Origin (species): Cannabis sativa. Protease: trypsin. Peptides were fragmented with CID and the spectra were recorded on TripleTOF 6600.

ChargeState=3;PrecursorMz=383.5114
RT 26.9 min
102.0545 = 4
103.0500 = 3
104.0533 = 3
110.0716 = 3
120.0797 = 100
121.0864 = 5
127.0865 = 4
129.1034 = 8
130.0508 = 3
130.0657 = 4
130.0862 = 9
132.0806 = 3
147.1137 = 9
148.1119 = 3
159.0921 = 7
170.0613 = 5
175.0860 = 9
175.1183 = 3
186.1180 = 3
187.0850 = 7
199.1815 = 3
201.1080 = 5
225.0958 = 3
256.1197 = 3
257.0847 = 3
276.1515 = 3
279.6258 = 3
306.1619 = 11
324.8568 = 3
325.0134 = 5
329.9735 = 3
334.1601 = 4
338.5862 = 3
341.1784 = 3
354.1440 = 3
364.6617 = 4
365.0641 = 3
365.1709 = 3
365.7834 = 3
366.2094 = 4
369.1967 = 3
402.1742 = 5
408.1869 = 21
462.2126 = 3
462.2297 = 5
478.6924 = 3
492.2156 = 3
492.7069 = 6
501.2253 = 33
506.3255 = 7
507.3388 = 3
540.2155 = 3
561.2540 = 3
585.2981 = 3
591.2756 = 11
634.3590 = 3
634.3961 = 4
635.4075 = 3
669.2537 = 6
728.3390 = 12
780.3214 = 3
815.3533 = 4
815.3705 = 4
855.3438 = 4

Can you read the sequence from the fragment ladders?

The neutral mass of the precursor (m/z 383.5114, 3+) is 1147.512 Da.

y series, C-terminal end first, starting from the mass of water plus a proton (19.018):
y1 147.1137: +128.0959 = K
y2 276.1515: +129.0378 = E
y3 462.2297: +186.0782 = W
y4 591.2756: +129.0459 = E
y5 728.3390: +137.0634 = H
y6 815.3705: +87.0315 = S
Subtracting the last y ion from MH+: 333.15 = possibly F + W

Together the steps give [gap 333.15]SHEWEK, with each open stretch written as its mass.

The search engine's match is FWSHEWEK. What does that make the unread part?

- FW: calculated 333.148, observed 333.15
Calculated mass 1147.509 Da; observed 1147.512 Da.

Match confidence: 0.99
Ion assignments: 102.05 [imm. E]; 110.07 [imm. H]; 120.08 [imm. F]; 129.10 [y1-H2O]; 130.07 [y2-NH3^2]; 130.09 [y1-NH3]; 147.11 [y1]; 159.09 [imm. W]; 225.10 [internal-SH]; 276.15 [y2]; 279.63 [b4^2]; 306.16 [a2]; 334.16 [b2]; 408.19 [y6^2]; 462.23 [y3]; 492.22 [y7-H2O^2]; 492.71 [b7-H2O^2]; 501.23 [y7^2]; 540.22 [internal-WSHE]; 591.28 [y4]; 728.34 [y5]; 815.37 [y6]; 855.34 [b6-H2O]